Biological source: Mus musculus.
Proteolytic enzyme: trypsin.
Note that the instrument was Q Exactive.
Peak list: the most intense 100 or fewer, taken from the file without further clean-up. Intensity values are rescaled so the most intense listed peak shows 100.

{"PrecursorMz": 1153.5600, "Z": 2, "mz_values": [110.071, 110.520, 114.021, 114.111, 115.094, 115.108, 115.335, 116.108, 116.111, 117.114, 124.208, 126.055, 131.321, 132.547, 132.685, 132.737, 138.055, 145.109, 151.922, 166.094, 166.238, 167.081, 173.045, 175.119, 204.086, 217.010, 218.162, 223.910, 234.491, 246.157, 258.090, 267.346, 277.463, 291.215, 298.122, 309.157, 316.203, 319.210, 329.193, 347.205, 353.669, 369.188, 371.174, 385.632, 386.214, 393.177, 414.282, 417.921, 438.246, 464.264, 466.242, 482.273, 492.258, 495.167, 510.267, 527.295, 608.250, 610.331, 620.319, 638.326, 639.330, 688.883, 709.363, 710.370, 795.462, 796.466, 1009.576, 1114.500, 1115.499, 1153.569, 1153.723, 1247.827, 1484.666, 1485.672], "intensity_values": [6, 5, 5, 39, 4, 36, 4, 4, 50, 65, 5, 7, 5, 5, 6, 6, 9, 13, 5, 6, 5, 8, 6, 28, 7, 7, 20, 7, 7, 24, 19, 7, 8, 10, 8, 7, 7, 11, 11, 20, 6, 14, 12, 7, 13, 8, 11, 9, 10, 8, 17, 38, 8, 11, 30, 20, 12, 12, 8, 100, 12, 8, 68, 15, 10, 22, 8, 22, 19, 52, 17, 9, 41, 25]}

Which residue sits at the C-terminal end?
Arginine, i.e. R.

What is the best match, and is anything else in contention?
[iTRAQ4plex]-TTYQALPC[Carbamidomethyl]LPSMYSYPNR (prob. 0.99)

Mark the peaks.
638.326	b4
709.363	b5
117.114	reporter
116.111	reporter
1484.666	y12
114.111	reporter
482.273	a3
115.108	reporter
510.267	b3
175.119	y1
1485.672	y12 13C
246.157	b1
1114.500	y9
347.205	b2
218.162	a1
1115.499	y9 13C
258.090	internal PC[Carbamidomethyl]
710.370	b5 13C
369.188	y3-NH3
386.214	y3
145.109	whole tag
610.331	a4
371.174	internal LPC[Carbamidomethyl]
639.330	b4 13C
319.210	a2
329.193	b2-H2O
393.177	internal TYQ
492.258	b3-H2O
620.319	b4-H2O
116.108	reporter